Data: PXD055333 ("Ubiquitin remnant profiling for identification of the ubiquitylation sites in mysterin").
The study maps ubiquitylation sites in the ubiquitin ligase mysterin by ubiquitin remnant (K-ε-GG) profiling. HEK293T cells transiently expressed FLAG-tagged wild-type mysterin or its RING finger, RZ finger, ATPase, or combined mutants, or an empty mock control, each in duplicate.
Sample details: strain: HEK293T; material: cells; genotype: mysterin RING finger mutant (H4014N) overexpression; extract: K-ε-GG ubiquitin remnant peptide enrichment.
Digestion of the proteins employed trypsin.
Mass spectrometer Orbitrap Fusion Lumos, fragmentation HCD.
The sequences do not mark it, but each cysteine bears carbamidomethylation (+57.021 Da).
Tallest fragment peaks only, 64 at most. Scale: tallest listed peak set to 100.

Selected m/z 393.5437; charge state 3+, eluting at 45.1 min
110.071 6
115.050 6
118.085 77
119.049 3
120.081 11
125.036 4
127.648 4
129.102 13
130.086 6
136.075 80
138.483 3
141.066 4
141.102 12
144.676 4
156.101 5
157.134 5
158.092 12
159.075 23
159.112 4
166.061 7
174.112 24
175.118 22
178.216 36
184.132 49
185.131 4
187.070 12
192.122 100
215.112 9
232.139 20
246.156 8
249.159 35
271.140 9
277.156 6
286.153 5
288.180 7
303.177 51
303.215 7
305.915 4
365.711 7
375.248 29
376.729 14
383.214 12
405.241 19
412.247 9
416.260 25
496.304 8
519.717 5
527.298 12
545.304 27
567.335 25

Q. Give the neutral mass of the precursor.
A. In daltons, 1177.609, from (m/z − 1.00728) × 3.

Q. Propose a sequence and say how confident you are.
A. YLDK(gg)ELAGR
Certainty: 99%

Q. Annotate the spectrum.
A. 136.08 imm(Y); 303.18 y3+; 249.16 a2+; 545.30 y5+; 416.26 y4+; 175.12 y1+; 232.14 y2+; 158.09 y1-NH3+; 527.30 y5-H2O+; 215.11 y2-NH3+; 277.16 b2+; 286.15 y3-NH3+

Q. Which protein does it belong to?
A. Golgi-associated PDZ and coiled-coil motif-containing protein (GOPC, Q9HD26), residues 209 to 217.

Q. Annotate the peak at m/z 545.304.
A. For m/z 545.304, the assignment is y5+: the last 5 residues (ELAGR), charge 1+.

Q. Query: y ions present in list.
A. y1, y2, y3, y4 and y5.